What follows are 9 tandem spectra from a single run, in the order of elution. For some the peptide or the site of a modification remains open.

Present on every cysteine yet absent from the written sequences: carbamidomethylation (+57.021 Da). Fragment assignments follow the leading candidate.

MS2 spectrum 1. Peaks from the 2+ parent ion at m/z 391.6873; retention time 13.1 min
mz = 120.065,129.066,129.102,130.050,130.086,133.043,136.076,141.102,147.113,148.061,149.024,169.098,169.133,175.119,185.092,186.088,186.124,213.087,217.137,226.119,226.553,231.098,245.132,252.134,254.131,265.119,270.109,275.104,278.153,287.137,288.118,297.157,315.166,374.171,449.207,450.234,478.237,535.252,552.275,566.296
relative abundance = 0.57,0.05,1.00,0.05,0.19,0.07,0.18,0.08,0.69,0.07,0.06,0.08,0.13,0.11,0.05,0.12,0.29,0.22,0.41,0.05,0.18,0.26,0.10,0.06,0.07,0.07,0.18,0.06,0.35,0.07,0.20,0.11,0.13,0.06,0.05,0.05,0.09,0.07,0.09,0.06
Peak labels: 120.065: y1, 136.076: Imm-Y, 169.098: b2-NH3, 186.124: b2, 231.098: y2-NH3, 287.137: y3-H2O, 288.118: y3-NH3, 297.157: b3-H2O, 315.166: b3, 535.252: b5
Call: GKEYGQT
Posterior probability: 0.80

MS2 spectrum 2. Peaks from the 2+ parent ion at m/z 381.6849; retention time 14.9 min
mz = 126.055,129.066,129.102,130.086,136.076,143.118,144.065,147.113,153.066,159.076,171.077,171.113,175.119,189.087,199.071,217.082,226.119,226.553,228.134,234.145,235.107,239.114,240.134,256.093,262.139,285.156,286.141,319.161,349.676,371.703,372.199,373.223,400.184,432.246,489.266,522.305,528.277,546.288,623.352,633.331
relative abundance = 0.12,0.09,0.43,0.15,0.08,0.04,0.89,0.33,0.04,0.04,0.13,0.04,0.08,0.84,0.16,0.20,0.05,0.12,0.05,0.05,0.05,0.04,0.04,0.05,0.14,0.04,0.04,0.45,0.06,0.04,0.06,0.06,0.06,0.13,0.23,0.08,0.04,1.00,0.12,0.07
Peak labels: nothing assigned
Call: not identified

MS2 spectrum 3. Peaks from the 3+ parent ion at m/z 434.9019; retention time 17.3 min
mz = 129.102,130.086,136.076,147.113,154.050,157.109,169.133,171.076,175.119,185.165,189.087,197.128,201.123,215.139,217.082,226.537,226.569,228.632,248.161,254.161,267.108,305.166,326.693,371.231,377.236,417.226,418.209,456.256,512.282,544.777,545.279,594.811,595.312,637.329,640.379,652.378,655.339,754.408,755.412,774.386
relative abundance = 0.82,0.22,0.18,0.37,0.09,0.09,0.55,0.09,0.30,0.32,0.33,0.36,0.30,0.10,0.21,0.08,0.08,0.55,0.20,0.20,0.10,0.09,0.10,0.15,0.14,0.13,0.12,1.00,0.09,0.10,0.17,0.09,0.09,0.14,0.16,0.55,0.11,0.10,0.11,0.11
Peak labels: 129.102: y1-H2O, 130.086: y1-NH3, 147.113: y1, 201.123: y2-NH3, 215.139: a2, 595.312: y10++
Call: LEQLESEKQAK
Posterior probability: 0.35
Alternatives: VPMELGKGACIK [0.10]
The evidence is split between these peptides.

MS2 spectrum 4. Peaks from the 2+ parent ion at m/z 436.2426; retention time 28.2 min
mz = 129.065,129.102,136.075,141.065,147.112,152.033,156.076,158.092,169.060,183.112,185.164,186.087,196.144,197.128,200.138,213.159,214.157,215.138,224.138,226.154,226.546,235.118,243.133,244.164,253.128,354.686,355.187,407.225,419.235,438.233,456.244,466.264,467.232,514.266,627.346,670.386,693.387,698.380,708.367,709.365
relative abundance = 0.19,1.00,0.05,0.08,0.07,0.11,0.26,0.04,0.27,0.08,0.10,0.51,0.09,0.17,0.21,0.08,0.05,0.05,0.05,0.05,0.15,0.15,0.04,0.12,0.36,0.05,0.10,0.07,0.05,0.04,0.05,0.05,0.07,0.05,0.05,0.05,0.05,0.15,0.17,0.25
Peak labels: nothing assigned
Call: unidentified

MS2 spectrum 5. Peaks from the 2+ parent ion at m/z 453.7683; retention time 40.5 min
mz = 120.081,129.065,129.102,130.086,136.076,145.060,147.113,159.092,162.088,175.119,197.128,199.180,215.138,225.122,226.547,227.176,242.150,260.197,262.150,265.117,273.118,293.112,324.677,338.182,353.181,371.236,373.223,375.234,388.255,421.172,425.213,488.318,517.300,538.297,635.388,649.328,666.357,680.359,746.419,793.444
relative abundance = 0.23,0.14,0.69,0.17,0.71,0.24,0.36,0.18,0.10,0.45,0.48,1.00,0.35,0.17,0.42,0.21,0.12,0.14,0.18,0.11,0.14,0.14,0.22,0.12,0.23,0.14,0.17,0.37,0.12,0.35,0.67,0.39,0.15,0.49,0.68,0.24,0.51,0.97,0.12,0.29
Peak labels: 129.102: y1-H2O, 130.086: y1-NH3, 136.076: Imm-Y, 147.113: y1, 199.180: a2, 227.176: b2, 260.197: y2, 388.255: y3, 421.172: internal YEQ, 517.300: y4, 680.359: y5, 793.444: y6
Call: IIYEQLK
Posterior probability: 0.98
Modified residues: none
Probably co-isolated: SGQFIISR (2+, m/z 454.25): 145.060: b2, 175.119: y1, 262.150: y2, 273.118: b3, 375.234: y3, 488.318: y4, 635.388: y5

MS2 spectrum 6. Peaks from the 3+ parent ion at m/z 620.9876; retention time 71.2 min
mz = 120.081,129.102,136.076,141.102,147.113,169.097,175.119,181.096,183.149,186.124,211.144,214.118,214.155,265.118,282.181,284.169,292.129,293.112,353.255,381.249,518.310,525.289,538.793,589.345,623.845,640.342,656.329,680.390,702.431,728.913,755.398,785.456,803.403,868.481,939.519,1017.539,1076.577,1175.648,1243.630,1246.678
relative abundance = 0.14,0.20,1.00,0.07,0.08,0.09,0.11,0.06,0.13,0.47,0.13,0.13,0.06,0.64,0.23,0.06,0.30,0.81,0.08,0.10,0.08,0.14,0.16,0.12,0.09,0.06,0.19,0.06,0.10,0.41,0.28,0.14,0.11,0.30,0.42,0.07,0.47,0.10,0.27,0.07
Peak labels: nothing assigned
Call: not identified
Seems to contain ions of: YELPLAVHAIVMGGHVR (3+, m/z 621.34): 175.119: y1, 293.112: b2, 525.289: y5, 656.329: y6, 755.398: y7, 868.481: y8, 939.519: y9, 1076.577: y10, 1175.648: y11, 1246.678: y12

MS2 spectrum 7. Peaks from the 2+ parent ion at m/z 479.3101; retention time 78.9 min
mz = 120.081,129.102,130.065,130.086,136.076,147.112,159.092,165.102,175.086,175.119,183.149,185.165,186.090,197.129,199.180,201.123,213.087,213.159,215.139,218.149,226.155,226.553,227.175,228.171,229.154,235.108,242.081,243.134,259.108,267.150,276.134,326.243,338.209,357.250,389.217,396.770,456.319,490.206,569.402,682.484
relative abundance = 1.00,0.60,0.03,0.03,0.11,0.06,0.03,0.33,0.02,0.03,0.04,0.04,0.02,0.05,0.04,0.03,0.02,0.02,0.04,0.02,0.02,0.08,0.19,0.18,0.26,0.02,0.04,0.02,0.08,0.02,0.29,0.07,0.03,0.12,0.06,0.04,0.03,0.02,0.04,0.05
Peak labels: nothing assigned
Call: no peptide assigned

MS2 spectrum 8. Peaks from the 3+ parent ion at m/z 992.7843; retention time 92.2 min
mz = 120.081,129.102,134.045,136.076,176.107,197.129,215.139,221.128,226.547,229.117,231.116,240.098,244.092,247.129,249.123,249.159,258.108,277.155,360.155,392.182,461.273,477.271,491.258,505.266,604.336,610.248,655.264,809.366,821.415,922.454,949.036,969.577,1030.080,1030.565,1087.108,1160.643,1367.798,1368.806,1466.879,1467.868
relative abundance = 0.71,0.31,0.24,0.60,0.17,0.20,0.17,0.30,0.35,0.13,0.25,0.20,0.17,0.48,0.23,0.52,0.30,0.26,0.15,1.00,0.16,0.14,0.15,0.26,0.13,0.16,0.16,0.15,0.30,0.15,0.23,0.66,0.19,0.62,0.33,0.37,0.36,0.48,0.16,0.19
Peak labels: nothing assigned
Call: unidentified

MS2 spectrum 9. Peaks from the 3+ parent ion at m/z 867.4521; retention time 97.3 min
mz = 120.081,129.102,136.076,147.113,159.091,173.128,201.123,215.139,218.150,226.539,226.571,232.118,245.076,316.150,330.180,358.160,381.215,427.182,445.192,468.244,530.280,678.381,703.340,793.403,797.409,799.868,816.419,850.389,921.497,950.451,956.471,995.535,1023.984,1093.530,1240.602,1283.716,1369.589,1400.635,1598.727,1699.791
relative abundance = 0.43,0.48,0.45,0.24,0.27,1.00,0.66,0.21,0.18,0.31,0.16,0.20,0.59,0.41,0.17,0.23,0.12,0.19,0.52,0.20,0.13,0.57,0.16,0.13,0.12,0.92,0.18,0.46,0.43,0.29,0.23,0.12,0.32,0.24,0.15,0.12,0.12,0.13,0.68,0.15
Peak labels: nothing assigned
Call: unidentified

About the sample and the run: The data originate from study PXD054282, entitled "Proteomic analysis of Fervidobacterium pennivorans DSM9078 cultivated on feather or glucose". Organism: Fervidobacterium pennivorans DSM 9078. The study asks which enzymes the thermophilic anaerobe Fervidobacterium pennivorans DSM 9078 uses to degrade chicken feather keratin. Cells were grown with feather or glucose as the sole carbon source, and both the cellular proteome and the exoproteome were analysed by label-free shotgun proteomics. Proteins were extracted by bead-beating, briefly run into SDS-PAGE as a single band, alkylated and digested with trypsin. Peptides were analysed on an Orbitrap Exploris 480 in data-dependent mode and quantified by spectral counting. Sample conditions: strain: DSM 9078; genome: CP003260. The peptides result from digestion with trypsin. Acquisition instrument: Orbitrap Exploris 480.